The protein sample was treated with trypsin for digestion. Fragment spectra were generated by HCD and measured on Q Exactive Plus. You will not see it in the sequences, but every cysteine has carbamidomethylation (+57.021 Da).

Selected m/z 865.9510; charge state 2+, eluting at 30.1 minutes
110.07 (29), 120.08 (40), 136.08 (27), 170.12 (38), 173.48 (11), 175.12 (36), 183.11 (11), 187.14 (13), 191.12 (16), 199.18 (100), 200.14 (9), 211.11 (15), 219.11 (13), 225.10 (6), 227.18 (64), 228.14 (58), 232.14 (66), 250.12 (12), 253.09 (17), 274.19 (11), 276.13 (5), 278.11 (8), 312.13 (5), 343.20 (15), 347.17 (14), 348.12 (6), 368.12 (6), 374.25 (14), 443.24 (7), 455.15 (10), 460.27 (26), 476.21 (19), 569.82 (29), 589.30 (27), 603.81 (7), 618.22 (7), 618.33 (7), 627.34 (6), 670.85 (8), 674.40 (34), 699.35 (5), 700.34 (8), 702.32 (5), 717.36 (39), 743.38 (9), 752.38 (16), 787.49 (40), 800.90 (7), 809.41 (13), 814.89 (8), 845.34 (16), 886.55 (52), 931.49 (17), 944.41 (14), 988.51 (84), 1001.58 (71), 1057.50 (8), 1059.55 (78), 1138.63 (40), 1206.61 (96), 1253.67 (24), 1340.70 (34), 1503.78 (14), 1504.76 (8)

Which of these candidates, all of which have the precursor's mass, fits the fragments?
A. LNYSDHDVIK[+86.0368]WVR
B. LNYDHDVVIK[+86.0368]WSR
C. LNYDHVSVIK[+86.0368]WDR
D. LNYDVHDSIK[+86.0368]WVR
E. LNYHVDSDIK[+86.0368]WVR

Best fit: A

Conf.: 90%
Assignments:
* 110.07 = H immonium
* 136.08 = Y immonium
* 175.12 = y1
* 200.14 = a2
* 211.11 = b2-NH3
* 225.10 = int(DH-CO)
* 228.14 = b2
* 250.12 = int(NY-CO)
* 253.09 = int(DH)
* 274.19 = y2
* 278.11 = int(NY)
* 368.12 = int(DHD)
* 443.24 = y3-NH3
* 455.15 = int(SDHD)
* 460.27 = y3
* 569.82 = y8 2+
* 618.33 = y9-H2O 2+
* 627.34 = y9 2+
* 670.85 = y10 2+
* 674.40 = y4
* 743.38 = y11-H2O 2+
* 752.38 = y11 2+
* 787.49 = y5
* 800.90 = y12-NH3 2+
* 809.41 = y12 2+
* 845.34 = b7
* 886.55 = y6
* 944.41 = b8
* 1001.58 = y7
* 1057.50 = b9
* 1138.63 = y8
* 1253.67 = y9
* 1340.70 = y10
* 1503.78 = y11